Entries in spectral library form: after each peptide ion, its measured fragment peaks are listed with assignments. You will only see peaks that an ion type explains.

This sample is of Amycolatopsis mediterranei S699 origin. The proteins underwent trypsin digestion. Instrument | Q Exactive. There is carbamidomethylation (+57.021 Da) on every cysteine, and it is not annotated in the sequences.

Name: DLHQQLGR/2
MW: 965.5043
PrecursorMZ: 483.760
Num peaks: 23
84.0450 7 immonium Q-NH3
86.0969 28 immonium L/I
101.0715 17 immonium Q
110.0715 79 immonium H
175.1187 18 y1
201.1229 31 a2
214.1546 11 internal-QL-CO
232.1397 14 y2
238.1285 5 internal-HQ-CO
242.1494 27 internal-QL
251.1480 7 internal-LH
266.1255 21 internal-HQ
299.1702 10 internal-QLG
345.2238 8 y3
348.1660 11 b3-H2O
366.1735 19 b3
369.7033 100 y6²⁺
426.2436 10 y7²⁺
473.2839 29 y4
475.2486 10 precursor-NH3²⁺
584.3116 13 y5-NH3
601.3407 70 y5
738.3994 25 y6
Confidence: 0.99

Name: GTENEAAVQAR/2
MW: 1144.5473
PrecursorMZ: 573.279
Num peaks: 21
84.0448 25 immonium E-H2O
102.0552 63 immonium E
131.0814 29 a2
141.0657 51 b2-H2O
159.0760 30 b2
171.1123 12 internal-AV
175.1185 46 y1
226.0819 25 internal-EN-H2O
231.0958 8 internal-TE
244.0922 22 internal-EN
246.1554 25 y2
270.1073 29 b3-H2O
357.1876 8 y3-NH3
374.2151 56 y3
473.2851 46 y4
544.3199 68 y5
615.3542 100 y6
727.3833 8 y7-NH3
744.3912 29 y7
858.4348 8 y8
971.4539 12 b10
Confidence: 0.99

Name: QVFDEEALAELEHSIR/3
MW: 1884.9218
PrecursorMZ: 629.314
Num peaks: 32
175.1186 26 y1
183.1127 53 internal-SI-H2O
200.1385 81 a2
201.1232 9 internal-SI
210.1237 11 b2-H2O
228.1345 12 b2
235.1059 10 internal-FD-CO
245.0768 16 internal-DE
263.1023 38 internal-FD
374.1180 11 internal-DEE
375.2325 15 y3
392.1435 8 internal-FDE
433.2321 10 y7-H2O²⁺
442.2376 11 y7²⁺
445.1575 13 internal-DEEA
477.7444 19 y8²⁺
512.2937 34 y4
569.8089 9 y10²⁺
623.3021 8 precursor-H2O³⁺
623.6444 13 precursor-NH3³⁺
641.3353 26 y5
698.8562 9 y12²⁺
730.3057 12 b6-H2O
754.4220 48 y6
756.3741 10 y13²⁺
801.3346 27 b7-H2O
829.9033 23 y14²⁺
883.4634 59 y7
954.5015 100 y8
985.4729 8 b9-H2O
1067.5637 29 y9
1138.6102 14 y10
Confidence: 0.99